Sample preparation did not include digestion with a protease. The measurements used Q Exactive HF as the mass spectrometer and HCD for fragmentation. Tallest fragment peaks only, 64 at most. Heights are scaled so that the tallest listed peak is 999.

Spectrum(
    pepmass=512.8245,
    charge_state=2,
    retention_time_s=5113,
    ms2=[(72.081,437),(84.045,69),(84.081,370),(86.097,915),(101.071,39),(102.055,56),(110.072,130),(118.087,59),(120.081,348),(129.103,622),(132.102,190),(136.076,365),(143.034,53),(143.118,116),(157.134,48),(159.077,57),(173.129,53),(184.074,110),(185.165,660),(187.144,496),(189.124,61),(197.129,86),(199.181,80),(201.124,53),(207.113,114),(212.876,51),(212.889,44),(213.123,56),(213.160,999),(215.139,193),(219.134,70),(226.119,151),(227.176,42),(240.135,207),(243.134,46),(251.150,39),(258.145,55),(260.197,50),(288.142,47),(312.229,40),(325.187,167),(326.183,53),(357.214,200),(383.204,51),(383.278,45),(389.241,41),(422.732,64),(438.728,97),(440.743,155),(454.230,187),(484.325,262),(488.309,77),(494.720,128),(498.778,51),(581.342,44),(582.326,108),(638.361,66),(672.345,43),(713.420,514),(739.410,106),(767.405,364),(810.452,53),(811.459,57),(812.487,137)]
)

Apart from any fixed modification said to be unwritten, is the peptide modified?
No modification to report.

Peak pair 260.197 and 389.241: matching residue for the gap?
The separation is 129.044, consistent with glutamate (E) at residue mass 129.043.

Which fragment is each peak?
* 132.102 = y1
* 260.197 = y2
* 389.241 = y3
* 488.309 = y4
* 713.420 = y6
* 357.214 = y6^2
* 812.487 = y7
* 213.160 = b2
* 312.229 = b3
* 185.165 = a2
* 325.187 = VPQ internal
* 454.230 = PQVE internal
* 582.326 = PQVEK internal
* 72.081 = imm(V)
* 84.045 = imm(E-18)
* 84.081 = imm(K-17)
* 86.097 = imm(L/I)
* 101.071 = imm(Q)
* 102.055 = imm(E)

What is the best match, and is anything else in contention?
VLVPQVEKI
Posterior probability: 85%
Lower-ranked matches: IVVPAGVELK (confidence 15%)
More than one sequence is compatible with the scan.

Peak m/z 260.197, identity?
m/z 260.197 is labelled y2, which refers to the last 2 residues (KI), charge 1+.

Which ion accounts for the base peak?
m/z 213.160 = b2; the first 2 residues (VL), charge 1+.

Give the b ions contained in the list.
b2 and b3.

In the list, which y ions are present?
y1, y2, y3, y4, y6 and y7.